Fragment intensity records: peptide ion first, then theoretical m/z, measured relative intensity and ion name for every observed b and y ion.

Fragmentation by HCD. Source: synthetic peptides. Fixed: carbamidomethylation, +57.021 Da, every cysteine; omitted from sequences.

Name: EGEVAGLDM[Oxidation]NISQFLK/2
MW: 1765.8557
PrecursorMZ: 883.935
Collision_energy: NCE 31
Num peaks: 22
147.11 20 y1+
187.07 13 b2+
260.20 13 y2+
316.11 70 b3+
407.27 17 y3+
415.18 14 b4+
486.22 11 b5+
535.32 10 y4+
543.24 5 b6+
622.36 58 y5+
656.33 5 b7+
676.85 13 y12++
726.38 9 y13++
735.44 10 y6+
849.48 15 y7+
996.52 20 y8+
1111.55 63 y9+
1145.51 4 b11+
1224.63 23 y10+
1281.65 100 y11+
1352.69 62 y12+
1451.76 5 y13+

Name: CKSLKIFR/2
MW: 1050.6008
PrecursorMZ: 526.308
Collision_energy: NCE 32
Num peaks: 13
175.12 26 y1+
289.13 20 b2+
322.19 9 y2+
376.16 9 b3+
382.24 4 y6++
435.27 14 y3+
446.29 19 y7++
489.25 4 b4+
563.37 23 y4+
617.34 3 b5+
676.45 21 y5+
763.48 100 y6+
891.58 5 y7+

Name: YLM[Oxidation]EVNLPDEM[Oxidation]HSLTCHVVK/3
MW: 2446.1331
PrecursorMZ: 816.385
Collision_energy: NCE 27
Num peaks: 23
147.11 8 y1+
246.18 8 y2+
277.15 21 b2+
424.19 24 b3+
482.31 5 y4+
553.23 21 b4+
614.30 5 y10++
652.30 13 b5+
678.82 8 y11++
736.34 3 y12++
743.39 5 y6+
766.34 8 b6+
784.86 100 y13++
841.41 24 y14++
856.47 5 y7+
879.43 11 b7+
898.43 71 y15++
943.50 8 y8+
947.96 32 y16++
1012.48 45 y17++
1080.56 5 y9+
1086.00 34 y18++
1568.72 5 y13+

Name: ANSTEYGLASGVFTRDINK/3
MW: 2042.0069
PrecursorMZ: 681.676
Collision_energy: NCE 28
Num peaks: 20
147.11 13 y1+
186.09 41 b2+
261.16 13 y2+
273.12 12 b3+
374.24 10 y3+
503.21 4 b5+
525.29 4 y9++
568.81 14 y10++
604.33 31 y11++
660.87 13 y12++
689.38 80 y13++
770.91 100 y14++
835.43 66 y15++
885.95 46 y16++
893.48 16 y7+
929.47 97 y17++
986.49 5 y18++
1049.57 6 y9+
1136.61 15 y10+
1207.64 10 y11+

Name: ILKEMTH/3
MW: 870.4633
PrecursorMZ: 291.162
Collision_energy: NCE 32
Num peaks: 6
156.08 100 y1+
257.12 43 y2+
323.15 4 y5++
388.16 12 y3+
517.21 19 y4+
645.30 9 y5+

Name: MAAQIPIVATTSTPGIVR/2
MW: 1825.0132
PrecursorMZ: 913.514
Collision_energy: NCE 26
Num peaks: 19
203.08 4 b2+
274.12 3 b3+
274.19 1 y2+
402.18 26 b4+
515.26 20 b5+
541.35 4 y5+
612.32 2 b6+
642.39 2 y6+
656.39 8 y13++
712.93 2 y14++
729.43 3 y7+
824.47 1 b8+
830.47 4 y8+
931.52 6 y9+
1002.56 12 y10+
1101.63 6 y11+
1214.71 2 y12+
1311.76 100 y13+
1424.85 6 y14+